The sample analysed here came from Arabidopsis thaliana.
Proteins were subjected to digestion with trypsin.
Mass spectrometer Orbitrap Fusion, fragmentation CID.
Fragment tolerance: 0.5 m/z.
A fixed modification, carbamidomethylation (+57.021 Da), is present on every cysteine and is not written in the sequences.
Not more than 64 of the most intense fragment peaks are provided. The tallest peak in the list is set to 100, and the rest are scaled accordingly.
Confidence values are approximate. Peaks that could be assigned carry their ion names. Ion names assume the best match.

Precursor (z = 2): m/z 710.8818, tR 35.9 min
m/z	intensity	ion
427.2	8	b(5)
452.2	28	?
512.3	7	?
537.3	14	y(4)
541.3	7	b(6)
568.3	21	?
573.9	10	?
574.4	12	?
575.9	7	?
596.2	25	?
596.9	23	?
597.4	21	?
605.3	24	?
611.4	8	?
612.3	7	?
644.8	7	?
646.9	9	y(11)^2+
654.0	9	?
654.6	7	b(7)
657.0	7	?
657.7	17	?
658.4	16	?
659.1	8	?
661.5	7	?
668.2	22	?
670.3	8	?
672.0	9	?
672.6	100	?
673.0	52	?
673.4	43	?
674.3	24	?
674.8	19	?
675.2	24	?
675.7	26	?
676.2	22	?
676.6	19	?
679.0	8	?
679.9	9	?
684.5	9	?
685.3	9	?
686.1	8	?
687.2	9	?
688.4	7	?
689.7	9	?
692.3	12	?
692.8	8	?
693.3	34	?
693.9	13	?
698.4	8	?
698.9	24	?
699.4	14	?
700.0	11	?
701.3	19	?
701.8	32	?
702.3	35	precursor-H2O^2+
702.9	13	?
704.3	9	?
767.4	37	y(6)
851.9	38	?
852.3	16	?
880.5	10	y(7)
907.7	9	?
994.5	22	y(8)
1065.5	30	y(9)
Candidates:
- AGVKANITENFTR (confidence 99%)
Modified residues: none
Mass error: +1.4 ppm
Cleavages seen: 6 of 12
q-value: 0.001
Precursor neutral mass: 1419.749 Da
Residues the ladder does not order: A1-G2, V3-K4, T8-E9, N10-R13